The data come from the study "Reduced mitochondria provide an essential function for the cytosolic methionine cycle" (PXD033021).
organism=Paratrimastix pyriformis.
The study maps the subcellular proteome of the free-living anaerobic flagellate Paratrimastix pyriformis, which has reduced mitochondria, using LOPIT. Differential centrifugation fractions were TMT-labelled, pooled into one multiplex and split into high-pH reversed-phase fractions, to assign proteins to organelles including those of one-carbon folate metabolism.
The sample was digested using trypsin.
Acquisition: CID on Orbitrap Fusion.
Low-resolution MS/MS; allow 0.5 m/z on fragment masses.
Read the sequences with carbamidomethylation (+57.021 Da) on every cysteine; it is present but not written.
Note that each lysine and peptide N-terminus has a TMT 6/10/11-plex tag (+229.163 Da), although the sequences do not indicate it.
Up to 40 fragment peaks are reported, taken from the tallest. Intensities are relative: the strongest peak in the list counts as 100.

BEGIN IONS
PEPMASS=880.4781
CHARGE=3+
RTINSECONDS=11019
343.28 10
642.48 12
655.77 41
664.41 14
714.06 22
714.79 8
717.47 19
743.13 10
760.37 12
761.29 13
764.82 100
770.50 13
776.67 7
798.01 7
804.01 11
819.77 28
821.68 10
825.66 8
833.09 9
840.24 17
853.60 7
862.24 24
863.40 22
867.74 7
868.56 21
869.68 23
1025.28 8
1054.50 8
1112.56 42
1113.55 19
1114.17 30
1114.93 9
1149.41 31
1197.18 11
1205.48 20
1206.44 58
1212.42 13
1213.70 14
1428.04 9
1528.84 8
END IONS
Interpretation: ADLILIATGTEVTPCVEAAAALPN (tentative)
Ions assigned:
y3: 343.28
b4: 642.48
b11^2+: 664.41
b12^2+: 714.06
b13^2+: 764.82
b14-H2O^2+: 804.01
b6: 868.56
y11: 1112.56
y11 isotope: 1113.55
b21^2+: 1149.41
y12: 1213.70